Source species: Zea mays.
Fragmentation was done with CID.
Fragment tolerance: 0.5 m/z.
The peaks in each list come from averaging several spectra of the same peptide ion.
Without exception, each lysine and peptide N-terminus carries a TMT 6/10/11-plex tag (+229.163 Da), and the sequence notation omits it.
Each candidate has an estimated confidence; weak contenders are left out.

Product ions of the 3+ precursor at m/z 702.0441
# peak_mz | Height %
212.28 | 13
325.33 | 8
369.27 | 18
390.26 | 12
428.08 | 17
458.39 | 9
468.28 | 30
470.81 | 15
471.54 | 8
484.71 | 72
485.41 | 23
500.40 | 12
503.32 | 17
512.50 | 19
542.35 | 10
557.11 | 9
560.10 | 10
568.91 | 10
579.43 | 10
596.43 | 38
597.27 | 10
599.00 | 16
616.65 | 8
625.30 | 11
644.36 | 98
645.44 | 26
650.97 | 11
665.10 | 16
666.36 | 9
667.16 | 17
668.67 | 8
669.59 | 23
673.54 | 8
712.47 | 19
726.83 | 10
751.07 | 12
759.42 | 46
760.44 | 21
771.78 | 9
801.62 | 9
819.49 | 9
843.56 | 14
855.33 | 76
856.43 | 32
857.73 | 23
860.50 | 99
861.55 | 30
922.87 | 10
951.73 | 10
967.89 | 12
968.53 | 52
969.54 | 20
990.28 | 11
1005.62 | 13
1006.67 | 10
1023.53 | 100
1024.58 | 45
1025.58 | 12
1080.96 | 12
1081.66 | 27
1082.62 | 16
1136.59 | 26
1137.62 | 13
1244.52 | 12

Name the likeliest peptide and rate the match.
DLWPNLLYTYQVGHR
Probability: 0.99

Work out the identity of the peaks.
369.27 is y3; 458.39 is b2; 468.28 is y4; 512.50 is y8^2; 568.91 is y9^2; 596.43 is y5; 597.27 is y5 M+1; 625.30 is y10^2; 644.36 is b3; 645.44 is b3 M+1; 673.54 is b9^2 or y11-H2O^2; 759.42 is y6; 760.44 is y6 M+1; 860.50 is y7; 861.55 is y7 M+1; 968.53 is b6; 969.54 is b6 M+1; 1023.53 is y8; 1024.58 is y8 M+1; 1081.66 is b7; 1082.62 is b7 M+1; 1136.59 is y9; 1137.62 is y9 M+1